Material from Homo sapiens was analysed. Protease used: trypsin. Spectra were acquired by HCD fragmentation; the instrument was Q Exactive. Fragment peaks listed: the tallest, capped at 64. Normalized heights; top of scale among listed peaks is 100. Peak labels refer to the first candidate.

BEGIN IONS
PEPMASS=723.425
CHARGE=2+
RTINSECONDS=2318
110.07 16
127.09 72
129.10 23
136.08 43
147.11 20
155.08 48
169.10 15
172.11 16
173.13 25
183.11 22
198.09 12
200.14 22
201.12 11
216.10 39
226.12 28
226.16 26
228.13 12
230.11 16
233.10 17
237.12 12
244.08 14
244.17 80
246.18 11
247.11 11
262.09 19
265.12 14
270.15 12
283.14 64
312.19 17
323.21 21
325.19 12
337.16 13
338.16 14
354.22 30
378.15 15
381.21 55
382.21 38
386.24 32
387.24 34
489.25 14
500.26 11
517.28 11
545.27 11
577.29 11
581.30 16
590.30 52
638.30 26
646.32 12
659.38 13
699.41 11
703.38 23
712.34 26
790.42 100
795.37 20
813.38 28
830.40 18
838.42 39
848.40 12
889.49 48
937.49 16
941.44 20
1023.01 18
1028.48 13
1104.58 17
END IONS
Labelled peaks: nothing assigned
Likeliest peptide: unassigned